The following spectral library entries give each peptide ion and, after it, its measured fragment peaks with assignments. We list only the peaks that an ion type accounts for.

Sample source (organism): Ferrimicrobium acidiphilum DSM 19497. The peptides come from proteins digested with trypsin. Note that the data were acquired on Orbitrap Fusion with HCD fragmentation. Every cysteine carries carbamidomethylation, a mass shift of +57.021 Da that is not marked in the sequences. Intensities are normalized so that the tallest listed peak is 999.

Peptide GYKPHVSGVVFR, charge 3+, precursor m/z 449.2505
136.076 152 Imm-Y
175.119 85 y1
193.097 352 a2
207.123 46 internal PH-CO
221.092 82 b2
235.119 155 internal PH
292.155 209 b5 2+
322.188 64 y2
341.684 52 b6 2+
363.213 72 internal KPH
385.205 94 b7 2+
421.256 130 y3
443.249 84 parent-H2O 3+
499.285 267 y9 2+
520.325 62 y4
563.333 252 y10 2+
577.347 318 y5
583.300 545 b5
664.381 999 y6
763.451 245 y7
900.507 110 y8
Est. probability: 0.99

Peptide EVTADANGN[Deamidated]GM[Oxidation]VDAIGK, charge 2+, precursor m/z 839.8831
201.124 832 a2
204.134 952 y2
229.119 393 b2
288.121 480 internal TAD
312.156 590 b3-H2O
503.284 412 y5
516.233 297 b5
806.413 546 y8
921.442 533 y9
978.462 940 y10
1092.500 999 y11
1163.548 784 y12
1278.567 729 y13
Est. probability: 0.99

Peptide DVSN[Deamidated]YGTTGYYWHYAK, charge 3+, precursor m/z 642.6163
187.108 999 a2
203.066 32 internal SN[Deamidated]
215.103 233 b2
218.150 48 y2
302.136 31 b3
336.119 20 internal N[Deamidated]YG
366.130 48 internal SN[Deamidated]Y
381.214 95 y3
423.153 19 internal SN[Deamidated]YG
434.211 22 y6 2+
487.212 19 internal YWH
518.273 127 y4
544.254 30 y8 2+
594.779 92 y9 2+
636.946 24 parent-NH3 3+
645.302 38 y10 2+
664.810 52 y11-H2O 2+
673.813 247 y11 2+
704.353 133 y5
746.338 44 y12-H2O 2+
755.344 277 y12 2+
803.849 34 y13-H2O 2+
812.859 136 y13 2+
847.368 145 y14-H2O 2+
856.375 629 y14 2+
867.415 156 y6
1030.476 78 y7
1087.500 293 y8
1188.546 240 y9
1289.594 95 y10
1328.613 23 y11-H2O
1346.616 244 y11
1509.686 20 y12
Est. probability: 0.99

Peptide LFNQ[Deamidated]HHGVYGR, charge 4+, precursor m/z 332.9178
120.081 999 Imm-F
136.076 192 Imm-Y
158.092 48 y1-NH3
175.119 119 y1
195.088 34 internal HG
198.106 22 y3 2+
215.114 76 y2-NH3
232.141 240 y2
233.165 69 a2
262.120 33 internal FN
267.109 41 internal Q[Deamidated]H
275.125 71 internal HH
344.680 175 y6 2+
378.178 72 y3-NH3
381.153 87 internal NQ[Deamidated]H
395.204 360 y3
413.210 146 y7 2+
418.199 62 b7 2+
477.734 40 y8 2+
494.273 55 y4
526.241 84 y9-NH3 2+
528.219 30 internal FNQ[Deamidated]H
534.754 142 y9 2+
551.296 562 y5
688.356 475 y6
825.412 40 y7
Est. probability: 0.85
Alternative assignments: LFN[Deamidated]QHHGVYGR (prob. 0.15)